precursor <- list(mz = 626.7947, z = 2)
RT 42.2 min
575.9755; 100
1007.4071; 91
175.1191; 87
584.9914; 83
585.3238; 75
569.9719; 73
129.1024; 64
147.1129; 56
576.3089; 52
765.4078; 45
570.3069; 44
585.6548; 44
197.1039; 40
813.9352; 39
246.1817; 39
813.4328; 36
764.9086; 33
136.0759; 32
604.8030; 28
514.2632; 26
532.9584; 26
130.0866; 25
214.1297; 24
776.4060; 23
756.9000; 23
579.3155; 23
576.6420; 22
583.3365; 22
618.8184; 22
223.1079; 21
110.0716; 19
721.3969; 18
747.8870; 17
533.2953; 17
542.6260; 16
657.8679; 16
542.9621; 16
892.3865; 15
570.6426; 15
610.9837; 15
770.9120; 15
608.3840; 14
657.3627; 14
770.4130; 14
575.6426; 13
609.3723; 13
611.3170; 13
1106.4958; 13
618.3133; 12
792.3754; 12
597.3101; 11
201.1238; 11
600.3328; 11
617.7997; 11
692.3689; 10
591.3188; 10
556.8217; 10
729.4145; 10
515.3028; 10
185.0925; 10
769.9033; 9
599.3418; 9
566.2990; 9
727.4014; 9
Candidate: FRTDE[Carbamidomethyl]ADDVK
How sure: 15%
Competing matches: FRTDEAD[Carbamidomethyl]DVK [10%]; FRTD[Carbamidomethyl]EADDVK [10%]
Peaks accounted for (best match):
* 147.1129 = y1 +K
* 246.1817 = y2 +V
* 892.3865 = b7
* 1007.4071 = b8 +D
* 129.1024 = y1-H2O
* 130.0866 = y1-NH3

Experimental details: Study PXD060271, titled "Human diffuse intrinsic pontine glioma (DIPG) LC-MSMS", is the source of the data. Species: Homo sapiens. Digestion protease: trypsin. Run on Q Exactive HF, fragmented with HCD.